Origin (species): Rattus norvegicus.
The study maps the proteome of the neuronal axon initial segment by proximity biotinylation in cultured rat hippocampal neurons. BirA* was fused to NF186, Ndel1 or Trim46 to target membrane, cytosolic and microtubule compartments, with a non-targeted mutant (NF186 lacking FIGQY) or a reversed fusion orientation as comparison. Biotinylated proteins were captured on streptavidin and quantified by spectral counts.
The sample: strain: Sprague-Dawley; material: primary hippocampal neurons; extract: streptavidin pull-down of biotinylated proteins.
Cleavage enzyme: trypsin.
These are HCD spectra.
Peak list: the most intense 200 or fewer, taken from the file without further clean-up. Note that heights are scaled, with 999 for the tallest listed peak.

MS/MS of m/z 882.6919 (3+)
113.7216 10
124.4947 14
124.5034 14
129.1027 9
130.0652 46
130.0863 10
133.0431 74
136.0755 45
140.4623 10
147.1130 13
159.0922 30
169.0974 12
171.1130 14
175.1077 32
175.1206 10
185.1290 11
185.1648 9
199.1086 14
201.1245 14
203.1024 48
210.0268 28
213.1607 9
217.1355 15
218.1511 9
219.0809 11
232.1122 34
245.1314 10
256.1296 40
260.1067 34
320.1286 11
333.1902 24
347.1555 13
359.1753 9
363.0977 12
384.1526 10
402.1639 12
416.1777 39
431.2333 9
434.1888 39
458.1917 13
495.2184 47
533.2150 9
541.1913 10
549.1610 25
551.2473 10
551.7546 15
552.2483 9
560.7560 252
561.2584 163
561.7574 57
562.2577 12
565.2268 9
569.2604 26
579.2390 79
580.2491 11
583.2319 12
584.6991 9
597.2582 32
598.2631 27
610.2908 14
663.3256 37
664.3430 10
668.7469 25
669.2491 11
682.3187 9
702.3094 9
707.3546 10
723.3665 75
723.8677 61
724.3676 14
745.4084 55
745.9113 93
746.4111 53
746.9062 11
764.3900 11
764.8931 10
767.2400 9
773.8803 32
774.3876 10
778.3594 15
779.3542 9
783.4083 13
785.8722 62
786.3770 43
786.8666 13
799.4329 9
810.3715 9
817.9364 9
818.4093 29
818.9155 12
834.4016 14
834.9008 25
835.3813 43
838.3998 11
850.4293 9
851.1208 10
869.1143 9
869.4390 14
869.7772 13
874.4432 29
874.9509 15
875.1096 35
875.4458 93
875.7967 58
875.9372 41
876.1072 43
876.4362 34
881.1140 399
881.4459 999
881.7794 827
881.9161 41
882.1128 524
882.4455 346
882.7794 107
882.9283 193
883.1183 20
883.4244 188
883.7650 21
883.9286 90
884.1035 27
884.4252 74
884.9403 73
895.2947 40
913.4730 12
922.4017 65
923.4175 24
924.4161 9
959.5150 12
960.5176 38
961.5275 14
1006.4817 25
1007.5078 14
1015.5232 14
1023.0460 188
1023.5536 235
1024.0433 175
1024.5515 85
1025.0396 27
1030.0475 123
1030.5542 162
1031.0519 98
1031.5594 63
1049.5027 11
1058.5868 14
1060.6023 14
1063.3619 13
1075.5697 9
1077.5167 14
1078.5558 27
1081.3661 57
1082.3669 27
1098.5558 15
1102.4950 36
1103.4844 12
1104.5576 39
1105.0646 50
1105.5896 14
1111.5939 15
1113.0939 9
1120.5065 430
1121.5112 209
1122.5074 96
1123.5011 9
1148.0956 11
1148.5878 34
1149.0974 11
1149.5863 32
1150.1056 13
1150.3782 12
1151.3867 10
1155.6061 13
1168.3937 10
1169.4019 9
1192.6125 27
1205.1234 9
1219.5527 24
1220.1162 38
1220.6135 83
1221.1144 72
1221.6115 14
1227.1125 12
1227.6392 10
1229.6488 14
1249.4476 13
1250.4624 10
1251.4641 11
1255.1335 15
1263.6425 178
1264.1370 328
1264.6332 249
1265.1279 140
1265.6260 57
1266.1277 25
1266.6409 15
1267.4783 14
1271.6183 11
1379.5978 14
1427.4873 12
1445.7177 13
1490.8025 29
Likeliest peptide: SDC(+57.02)GEW(+31.99)QWSVC(+57.02)VPTSGDC(+57.02)GLGTR (prob. 0.85)
Formula: C107H160N32O41S3
Calculated monoisotopic mass: 2645.0581 Da
Intensity explained: 18%
Cleavages seen: 15 of 22
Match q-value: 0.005
Fragment assignments: Imm-C(cam) at 133.0431; Imm-W at 159.0922; y1 at 175.1206; y3 at 333.1902; internal VC(+57.02)V at 359.1753; b3 at 363.0977; internal PTSGD at 458.1917; internal W(+31.99)QW at 533.2150; b5 at 549.1610; y11-H2O++ at 551.7546; y11++ at 560.7560; y11++ M+1 at 561.2584; y11++ M+2 at 561.7574; y11++ M+3 at 562.2577; y12++ at 610.2908; y6 at 663.3256; b6 at 767.2400; y7 at 778.3594; y8 at 835.3813; b7 at 895.2947; y9 at 922.4017; b8-H2O at 1063.3619; b8 at 1081.3661; b8 M+1 at 1082.3669; y11-H2O at 1102.4950; y11-NH3 at 1103.4844; y11 at 1120.5065; y11 M+1 at 1121.5112; y11 M+2 at 1122.5074; y11 M+3 at 1123.5011; b9-H2O at 1150.3782; b9-H2O M+1 at 1151.3867; b9 at 1168.3937; b9 M+1 at 1169.4019; y12 at 1219.5527; b10-H2O at 1249.4476; b10 at 1267.4783; y13 at 1379.5978; b11 at 1427.4873